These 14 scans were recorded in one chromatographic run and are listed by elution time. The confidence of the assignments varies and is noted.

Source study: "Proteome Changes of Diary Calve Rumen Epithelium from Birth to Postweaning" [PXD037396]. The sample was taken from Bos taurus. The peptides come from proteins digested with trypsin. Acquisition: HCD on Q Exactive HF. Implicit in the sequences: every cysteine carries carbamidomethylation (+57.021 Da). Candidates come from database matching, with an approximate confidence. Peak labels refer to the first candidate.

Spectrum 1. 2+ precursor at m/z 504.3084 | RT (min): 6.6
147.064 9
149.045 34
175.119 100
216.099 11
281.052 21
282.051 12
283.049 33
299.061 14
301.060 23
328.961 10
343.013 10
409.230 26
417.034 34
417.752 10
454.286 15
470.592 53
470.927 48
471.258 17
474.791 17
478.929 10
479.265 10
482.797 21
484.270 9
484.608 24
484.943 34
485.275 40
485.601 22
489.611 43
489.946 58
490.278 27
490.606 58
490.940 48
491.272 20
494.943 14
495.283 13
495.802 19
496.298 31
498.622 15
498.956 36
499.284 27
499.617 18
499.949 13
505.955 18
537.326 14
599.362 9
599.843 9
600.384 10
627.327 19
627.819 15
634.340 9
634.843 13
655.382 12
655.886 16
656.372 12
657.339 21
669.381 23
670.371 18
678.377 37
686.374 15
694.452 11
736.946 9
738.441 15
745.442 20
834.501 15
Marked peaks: no ion series assigned
Peptide candidates: unassigned

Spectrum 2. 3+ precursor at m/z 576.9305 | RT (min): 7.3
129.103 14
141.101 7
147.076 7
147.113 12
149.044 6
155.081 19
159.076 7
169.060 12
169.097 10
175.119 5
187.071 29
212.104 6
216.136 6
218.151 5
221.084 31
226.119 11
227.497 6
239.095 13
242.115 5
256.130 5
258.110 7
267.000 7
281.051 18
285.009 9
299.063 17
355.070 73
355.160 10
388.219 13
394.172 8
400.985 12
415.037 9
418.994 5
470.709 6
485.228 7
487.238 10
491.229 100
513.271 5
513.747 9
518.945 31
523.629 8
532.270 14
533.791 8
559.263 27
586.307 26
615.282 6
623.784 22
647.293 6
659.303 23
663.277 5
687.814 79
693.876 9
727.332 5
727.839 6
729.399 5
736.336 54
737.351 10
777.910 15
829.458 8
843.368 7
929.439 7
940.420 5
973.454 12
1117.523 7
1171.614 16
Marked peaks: no ion series assigned
Peptide candidates: no peptide assigned

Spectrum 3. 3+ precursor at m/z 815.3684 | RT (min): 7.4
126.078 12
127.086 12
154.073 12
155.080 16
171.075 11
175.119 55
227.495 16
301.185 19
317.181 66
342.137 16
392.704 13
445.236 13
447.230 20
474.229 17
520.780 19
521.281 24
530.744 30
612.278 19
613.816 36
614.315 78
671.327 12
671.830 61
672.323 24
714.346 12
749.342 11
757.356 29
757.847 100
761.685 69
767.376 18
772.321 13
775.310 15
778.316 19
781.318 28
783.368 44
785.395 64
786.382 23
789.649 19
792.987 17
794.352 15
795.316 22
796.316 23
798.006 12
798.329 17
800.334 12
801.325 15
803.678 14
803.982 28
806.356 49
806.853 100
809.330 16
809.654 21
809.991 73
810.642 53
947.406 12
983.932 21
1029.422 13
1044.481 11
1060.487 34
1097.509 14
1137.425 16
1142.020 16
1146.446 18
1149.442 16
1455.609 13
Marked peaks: no ion series assigned
Peptide candidates: unknown

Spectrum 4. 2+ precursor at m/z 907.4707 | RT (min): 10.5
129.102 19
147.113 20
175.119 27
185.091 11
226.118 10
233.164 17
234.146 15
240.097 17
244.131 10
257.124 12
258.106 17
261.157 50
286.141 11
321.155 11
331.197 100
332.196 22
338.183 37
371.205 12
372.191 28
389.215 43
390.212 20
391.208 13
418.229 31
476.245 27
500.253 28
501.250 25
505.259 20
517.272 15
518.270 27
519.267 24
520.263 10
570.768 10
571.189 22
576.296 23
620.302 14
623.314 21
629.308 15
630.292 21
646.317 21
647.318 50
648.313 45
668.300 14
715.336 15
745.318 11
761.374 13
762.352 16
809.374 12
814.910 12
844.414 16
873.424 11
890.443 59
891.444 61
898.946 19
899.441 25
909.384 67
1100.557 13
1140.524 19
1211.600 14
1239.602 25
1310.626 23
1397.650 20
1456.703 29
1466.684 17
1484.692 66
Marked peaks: no ion series assigned
Peptide candidates: not identified

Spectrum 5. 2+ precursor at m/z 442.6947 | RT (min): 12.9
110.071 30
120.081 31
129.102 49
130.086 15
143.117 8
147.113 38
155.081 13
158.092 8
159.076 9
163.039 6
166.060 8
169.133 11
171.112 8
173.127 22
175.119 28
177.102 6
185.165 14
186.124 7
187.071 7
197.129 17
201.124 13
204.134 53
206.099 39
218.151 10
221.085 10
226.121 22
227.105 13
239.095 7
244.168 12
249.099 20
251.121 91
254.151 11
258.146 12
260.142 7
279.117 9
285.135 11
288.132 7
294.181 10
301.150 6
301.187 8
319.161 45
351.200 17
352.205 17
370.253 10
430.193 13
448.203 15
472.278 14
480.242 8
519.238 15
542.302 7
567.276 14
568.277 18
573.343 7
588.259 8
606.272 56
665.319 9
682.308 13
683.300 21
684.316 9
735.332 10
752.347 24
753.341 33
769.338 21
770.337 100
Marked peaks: no ion series assigned
Peptide candidates: unknown
Seems to contain ions of: ISDSEGFK, charge 2, m/z 441.71; its peaks: y1 147.113, b2 201.124, y2 294.181, y3 351.200, y4 480.242, y5 567.276, y6 682.308, y7 769.338

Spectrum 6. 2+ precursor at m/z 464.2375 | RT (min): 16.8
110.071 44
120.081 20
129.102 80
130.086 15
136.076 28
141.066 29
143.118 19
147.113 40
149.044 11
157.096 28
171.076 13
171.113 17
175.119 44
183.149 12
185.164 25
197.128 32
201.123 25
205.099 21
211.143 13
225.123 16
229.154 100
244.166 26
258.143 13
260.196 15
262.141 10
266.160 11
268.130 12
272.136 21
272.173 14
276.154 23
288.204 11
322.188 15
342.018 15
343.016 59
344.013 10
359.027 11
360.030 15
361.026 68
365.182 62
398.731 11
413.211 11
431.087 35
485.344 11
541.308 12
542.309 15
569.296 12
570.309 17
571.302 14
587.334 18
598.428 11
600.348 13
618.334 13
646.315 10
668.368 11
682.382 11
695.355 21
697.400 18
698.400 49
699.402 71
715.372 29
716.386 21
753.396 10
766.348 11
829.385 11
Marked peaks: no ion series assigned
Peptide candidates: no reliable match

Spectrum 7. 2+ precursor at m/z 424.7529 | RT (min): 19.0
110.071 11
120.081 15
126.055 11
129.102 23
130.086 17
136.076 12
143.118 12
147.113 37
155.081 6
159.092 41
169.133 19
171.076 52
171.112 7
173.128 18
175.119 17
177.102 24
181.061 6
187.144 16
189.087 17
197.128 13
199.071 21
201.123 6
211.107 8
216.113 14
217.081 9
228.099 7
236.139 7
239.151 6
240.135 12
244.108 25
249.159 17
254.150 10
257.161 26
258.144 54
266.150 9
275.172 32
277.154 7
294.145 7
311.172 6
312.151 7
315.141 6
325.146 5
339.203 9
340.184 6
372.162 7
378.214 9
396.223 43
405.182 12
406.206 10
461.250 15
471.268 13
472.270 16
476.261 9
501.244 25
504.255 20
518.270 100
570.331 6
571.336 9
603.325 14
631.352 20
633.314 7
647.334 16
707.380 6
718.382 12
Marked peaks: [(147.113, "y1 +K"), (258.144, "b2 +KE"), (405.182, "b3 +M(+15.99)"), (518.270, "b4 +I"), (631.352, "b5 +L"), (129.102, "y1-H2O"), (130.086, "y1-NH3"), (201.123, "y2-NH3"), (240.135, "b2-H2O"), (501.244, "b4-NH3")]
Peptide candidates:
1) KEM(+15.99)ILAK [0.45]

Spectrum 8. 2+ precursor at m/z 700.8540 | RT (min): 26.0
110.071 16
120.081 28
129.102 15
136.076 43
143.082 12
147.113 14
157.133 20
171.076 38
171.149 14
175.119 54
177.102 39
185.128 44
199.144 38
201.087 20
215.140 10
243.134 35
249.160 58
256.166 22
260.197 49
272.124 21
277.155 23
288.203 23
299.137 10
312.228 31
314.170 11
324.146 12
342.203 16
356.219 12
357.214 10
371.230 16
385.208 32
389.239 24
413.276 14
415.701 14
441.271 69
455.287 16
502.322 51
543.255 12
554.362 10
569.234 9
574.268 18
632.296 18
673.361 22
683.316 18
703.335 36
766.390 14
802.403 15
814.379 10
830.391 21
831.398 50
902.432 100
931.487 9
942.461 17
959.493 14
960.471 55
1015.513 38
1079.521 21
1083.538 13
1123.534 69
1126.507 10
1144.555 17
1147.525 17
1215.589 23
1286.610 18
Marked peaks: no ion series assigned
Peptide candidates: none found
Seems to contain ions of: IAAEIAQAEEQAR, charge 2, m/z 700.36; its peaks: y1 175.119, b2 185.128, b3 256.166, b4 385.208, y5 632.296, y6 703.335, y7 831.398, y8 902.432, y9 1015.513, y10 1144.555, y11 1215.589

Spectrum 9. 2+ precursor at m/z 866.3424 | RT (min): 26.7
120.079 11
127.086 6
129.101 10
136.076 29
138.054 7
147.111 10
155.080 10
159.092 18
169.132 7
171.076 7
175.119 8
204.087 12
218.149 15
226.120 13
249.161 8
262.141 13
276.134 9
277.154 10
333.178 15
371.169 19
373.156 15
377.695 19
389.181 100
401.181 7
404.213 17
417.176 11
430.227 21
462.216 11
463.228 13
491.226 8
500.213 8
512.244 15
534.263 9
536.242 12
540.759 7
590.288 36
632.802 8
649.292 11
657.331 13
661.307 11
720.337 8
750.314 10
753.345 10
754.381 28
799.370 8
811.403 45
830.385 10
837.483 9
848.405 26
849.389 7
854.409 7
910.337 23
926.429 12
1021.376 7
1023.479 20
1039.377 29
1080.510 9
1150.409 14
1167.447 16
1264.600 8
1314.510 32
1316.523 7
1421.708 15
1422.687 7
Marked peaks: no ion series assigned
Peptide candidates: no reliable match

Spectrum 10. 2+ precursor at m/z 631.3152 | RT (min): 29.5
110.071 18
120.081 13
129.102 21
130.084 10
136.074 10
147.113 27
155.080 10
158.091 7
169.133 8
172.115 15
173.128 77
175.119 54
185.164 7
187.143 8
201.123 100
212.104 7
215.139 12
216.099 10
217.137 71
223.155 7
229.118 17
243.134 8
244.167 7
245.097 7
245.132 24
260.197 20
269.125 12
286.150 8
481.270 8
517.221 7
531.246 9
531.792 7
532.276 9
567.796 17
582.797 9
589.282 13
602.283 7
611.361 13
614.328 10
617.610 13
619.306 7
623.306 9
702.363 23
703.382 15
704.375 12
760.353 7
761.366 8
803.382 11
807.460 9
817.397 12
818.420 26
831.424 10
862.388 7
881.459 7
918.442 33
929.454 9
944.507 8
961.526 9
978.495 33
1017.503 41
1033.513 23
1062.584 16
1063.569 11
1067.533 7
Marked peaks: [(147.113, "y1 +K"), (260.197, "y2 +I"), (818.420, "y7"), (1033.513, "y9 +SQ"), (229.118, "b2 +DI"), (129.102, "y1-H2O"), (130.084, "y1-NH3"), (929.454, "y8-NH3"), (201.123, "a2")]
Peptide candidates:
1) DISQDSLQDIK [0.70]

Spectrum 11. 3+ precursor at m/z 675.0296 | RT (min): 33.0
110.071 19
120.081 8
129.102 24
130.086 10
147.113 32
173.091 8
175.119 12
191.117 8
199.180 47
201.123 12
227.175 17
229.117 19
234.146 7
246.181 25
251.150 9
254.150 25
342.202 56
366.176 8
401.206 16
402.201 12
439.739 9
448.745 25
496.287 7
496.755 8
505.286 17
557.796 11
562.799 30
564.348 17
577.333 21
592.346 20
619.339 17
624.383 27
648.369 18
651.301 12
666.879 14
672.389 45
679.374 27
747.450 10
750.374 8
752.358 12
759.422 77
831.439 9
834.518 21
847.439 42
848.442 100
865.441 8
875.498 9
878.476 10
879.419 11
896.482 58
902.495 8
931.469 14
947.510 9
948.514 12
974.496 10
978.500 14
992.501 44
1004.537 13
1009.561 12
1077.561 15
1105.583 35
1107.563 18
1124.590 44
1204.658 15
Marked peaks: no ion series assigned
Peptide candidates: no peptide assigned

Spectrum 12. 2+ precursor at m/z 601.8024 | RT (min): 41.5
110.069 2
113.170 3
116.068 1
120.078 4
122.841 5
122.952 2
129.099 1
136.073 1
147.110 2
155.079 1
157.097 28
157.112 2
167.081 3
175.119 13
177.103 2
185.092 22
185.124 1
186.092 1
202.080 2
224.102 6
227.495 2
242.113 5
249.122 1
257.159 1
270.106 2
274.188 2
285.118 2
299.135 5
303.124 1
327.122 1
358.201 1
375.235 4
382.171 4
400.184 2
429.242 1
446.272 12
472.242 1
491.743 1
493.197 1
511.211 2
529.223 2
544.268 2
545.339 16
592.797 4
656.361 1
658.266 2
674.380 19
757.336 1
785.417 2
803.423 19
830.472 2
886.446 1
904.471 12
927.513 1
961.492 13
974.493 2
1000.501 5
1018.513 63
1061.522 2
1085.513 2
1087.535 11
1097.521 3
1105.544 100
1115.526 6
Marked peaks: no ion series assigned
Peptide candidates: no confident match

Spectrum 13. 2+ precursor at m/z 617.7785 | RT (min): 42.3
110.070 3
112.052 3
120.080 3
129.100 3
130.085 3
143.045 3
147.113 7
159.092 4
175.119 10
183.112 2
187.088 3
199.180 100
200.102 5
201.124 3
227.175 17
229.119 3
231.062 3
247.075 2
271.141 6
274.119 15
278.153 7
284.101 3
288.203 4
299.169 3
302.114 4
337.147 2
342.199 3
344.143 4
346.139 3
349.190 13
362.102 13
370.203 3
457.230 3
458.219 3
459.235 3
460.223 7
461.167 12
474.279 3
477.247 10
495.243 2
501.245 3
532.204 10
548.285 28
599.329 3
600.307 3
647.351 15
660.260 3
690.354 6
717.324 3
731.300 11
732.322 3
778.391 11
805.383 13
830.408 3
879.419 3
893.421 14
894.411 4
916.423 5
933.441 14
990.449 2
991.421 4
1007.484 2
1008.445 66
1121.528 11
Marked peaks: no ion series assigned
Peptide candidates: not identified
Seems to contain ions of: LIDDMVAQAMK, charge 2, m/z 617.81; its peaks: y1 147.113, b2 227.175, y2 278.153, y3 349.190, b4 457.230, y4 477.247, y5 548.285, y6 647.351, y7 778.391, y8 893.421, y9 1008.445, y10 1121.528

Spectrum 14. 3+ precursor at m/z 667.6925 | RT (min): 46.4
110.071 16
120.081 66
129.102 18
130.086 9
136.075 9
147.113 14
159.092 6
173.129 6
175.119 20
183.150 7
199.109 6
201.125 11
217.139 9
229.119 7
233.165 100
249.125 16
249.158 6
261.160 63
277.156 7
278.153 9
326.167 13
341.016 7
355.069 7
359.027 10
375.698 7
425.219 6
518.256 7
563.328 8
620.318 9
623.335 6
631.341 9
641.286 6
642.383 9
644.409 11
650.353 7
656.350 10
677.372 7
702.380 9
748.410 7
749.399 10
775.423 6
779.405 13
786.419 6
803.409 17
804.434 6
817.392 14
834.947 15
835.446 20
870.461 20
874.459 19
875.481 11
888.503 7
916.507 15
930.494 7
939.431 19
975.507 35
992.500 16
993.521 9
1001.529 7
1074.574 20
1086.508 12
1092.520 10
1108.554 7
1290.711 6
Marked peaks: no ion series assigned
Peptide candidates: no peptide assigned
Seems to contain ions of: RPPSAFFLFCSEYRPK, charge 3, m/z 668.00; its peaks: y1 147.113, y4 563.328, b6 656.350, y6 779.405, b8 916.507, y7 939.431, y8 1086.508